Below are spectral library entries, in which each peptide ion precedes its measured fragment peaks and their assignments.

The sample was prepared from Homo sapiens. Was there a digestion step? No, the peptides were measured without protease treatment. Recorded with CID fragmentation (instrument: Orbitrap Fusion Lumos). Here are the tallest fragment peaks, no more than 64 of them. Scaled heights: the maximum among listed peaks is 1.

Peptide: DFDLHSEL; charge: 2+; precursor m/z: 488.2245
(151.080 | 0.040); (151.088 | 0.027); (166.086 | 0.020); (172.075 | 0.022); (175.087 | 0.043); (178.255 | 0.060); (178.265 | 0.059); (182.081 | 0.049); (207.113 | 0.131); (235.107 | 0.820) a(2);
(245.982 | 0.020); (253.118 | 0.044); (263.102 | 0.262) b(2); (284.682 | 0.020); (289.154 | 0.082); (303.180 | 0.050); (334.175 | 0.458); (348.175 | 0.019) y(3); (360.117 | 0.018) b(3)-H2O; (370.707 | 0.075);
(378.129 | 0.135) b(3); (381.178 | 0.021); (396.142 | 0.064); (413.671 | 0.059) b(7)-H2O^2+; (414.211 | 0.045); (416.931 | 0.048); (422.676 | 0.123) b(7)^2+; (430.709 | 0.046) y(7)^2+; (435.199 | 0.024); (442.092 | 0.022);
(442.128 | 0.077); (453.176 | 0.024); (453.211 | 0.041) DLHS internal; (458.714 | 0.068); (460.137 | 0.038); (465.223 | 0.096); (467.226 | 0.018) y(4)-H2O; (470.087 | 0.057); (470.155 | 0.018); (470.171 | 0.021);
(470.210 | 0.122); (470.250 | 0.049); (471.107 | 0.019); (471.140 | 0.118); (471.186 | 0.046); (582.252 | 0.022); (595.345 | 0.042); (598.319 | 0.144) y(5); (628.272 | 0.083) b(5); (641.278 | 0.021);
(641.340 | 0.873); (695.338 | 0.094) y(6)-H2O; (713.272 | 0.020); (713.346 | 1.000) y(6); (713.419 | 0.026); (723.403 | 0.074); (740.409 | 0.083); (780.374 | 0.020); (794.438 | 0.205); (809.455 | 0.056);
(810.364 | 0.024); (826.338 | 0.140) b(7)-H2O; (843.423 | 0.050); (844.346 | 0.694) b(7)
ID confidence: confident

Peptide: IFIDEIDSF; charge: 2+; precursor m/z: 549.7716
(147.637 | 0.024); (151.055 | 0.024); (151.076 | 0.064); (151.087 | 0.172); (151.108 | 0.027); (166.086 | 0.059) y(1); (178.261 | 0.224); (221.084 | 0.399); (233.164 | 0.052) a(2); (239.094 | 0.034);
(253.118 | 0.109) y(2); (295.103 | 0.236); (338.936 | 0.030); (350.134 | 0.173) y(3)-H2O; (368.144 | 0.515) y(3); (369.122 | 0.316); (379.861 | 0.030); (384.077 | 0.031); (408.248 | 0.104); (409.254 | 0.137);
(435.262 | 0.033); (443.141 | 0.062); (451.194 | 0.062); (453.207 | 0.042); (463.218 | 0.233) y(4)-H2O; (475.240 | 0.143); (476.210 | 0.103); (481.228 | 0.296) y(4); (483.764 | 0.107); (484.247 | 0.058);
(489.268 | 0.035) b(4); (493.034 | 0.031); (504.625 | 0.035); (513.285 | 0.040); (514.257 | 0.129); (515.248 | 0.101); (518.713 | 0.042); (521.312 | 0.054); (531.183 | 0.156); (531.219 | 0.061);
(531.255 | 0.168); (531.292 | 0.174); (531.383 | 0.044); (531.972 | 0.048); (532.095 | 0.040); (532.218 | 0.112); (532.259 | 0.238); (578.213 | 0.141); (618.313 | 0.417) b(5); (689.369 | 0.135);
(725.292 | 0.052) y(6); (731.397 | 1.000) b(6); (820.372 | 0.054) y(7)-H2O; (846.426 | 0.139) b(7); (931.483 | 0.040); (932.473 | 0.051); (933.457 | 0.271) b(8); (966.518 | 0.149)
ID confidence: confident